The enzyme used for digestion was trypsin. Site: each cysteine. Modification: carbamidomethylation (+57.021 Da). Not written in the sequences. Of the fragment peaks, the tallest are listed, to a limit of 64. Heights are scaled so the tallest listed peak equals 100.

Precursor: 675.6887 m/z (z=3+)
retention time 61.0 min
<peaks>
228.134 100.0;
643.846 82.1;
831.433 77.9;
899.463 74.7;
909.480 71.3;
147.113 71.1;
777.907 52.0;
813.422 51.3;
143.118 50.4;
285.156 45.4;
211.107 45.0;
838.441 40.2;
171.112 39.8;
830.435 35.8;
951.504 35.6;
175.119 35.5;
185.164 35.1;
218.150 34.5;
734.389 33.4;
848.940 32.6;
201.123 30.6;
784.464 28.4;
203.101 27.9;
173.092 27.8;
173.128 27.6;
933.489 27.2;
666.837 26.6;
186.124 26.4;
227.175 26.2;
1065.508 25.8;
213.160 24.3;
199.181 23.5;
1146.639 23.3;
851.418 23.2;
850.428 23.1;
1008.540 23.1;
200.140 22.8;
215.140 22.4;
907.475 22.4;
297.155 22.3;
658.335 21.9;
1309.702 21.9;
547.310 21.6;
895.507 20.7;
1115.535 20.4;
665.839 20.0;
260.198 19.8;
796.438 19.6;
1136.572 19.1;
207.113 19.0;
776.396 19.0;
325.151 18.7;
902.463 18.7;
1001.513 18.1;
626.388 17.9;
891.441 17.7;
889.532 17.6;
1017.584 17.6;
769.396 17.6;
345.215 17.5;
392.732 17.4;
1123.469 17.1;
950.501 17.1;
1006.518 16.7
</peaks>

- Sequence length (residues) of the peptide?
  Its length is 19 residues.

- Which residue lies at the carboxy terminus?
  Lysine [K].

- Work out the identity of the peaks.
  {"147.113": "y1", "200.140": "a2", "201.123": "y2-NH3", "211.107": "b2-NH3", "218.150": "y2", "228.134": "b2", "547.310": "y5", "734.389": "y13²⁺", "769.396": "y14-NH3²⁺", "777.907": "y14²⁺", "813.422": "y15²⁺", "848.940": "y16²⁺", "889.532": "y8", "899.463": "y17²⁺", "1017.584": "y9", "1146.639": "y10", "1309.702": "y11"}

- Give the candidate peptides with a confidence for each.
  VQTAASGTYEQTLKSEIAK
How sure: 99%

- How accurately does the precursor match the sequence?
  Since the calculated m/z is 675.6881, the error works out to +0.8 ppm.

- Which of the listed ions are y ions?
  y1, y2, y5, y8, y9, y10, y11, y13, y14, y15, y16 and y17.

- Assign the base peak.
  The signal at m/z 228.134 is annotated b2: the first 2 residues (VQ), charge 1+.

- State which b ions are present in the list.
  b2.